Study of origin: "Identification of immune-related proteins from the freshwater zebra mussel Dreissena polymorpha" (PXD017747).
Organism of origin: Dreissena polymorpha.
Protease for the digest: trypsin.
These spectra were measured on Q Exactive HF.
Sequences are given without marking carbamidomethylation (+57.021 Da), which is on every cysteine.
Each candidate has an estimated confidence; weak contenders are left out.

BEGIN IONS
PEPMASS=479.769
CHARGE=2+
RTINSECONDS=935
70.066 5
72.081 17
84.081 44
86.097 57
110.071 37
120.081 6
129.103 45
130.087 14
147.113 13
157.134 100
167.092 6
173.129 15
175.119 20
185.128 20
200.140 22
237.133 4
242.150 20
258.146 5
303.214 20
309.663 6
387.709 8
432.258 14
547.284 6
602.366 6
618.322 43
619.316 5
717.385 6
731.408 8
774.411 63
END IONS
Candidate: AIGVADEKR
Probability: 0.99
Modifications: none | Elemental formula: C40H71N13O14 | Calculated monoisotopic mass: 957.5243 Da | Share of listed intensity explained: 71% | Bonds covered: 7 of 8 | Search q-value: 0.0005 | Neutral mass: 957.523 Da
Assignments:
72.081  Imm-V
84.081  Imm-K-NH3
86.097  Imm-L/I
157.134  a2
175.119  y1
185.128  b2
242.150  b3
258.146  internal EK
303.214  y2
309.663  y5²⁺
387.709  y7²⁺
432.258  y3
547.284  y4
618.322  y5
717.385  y6
774.411  y7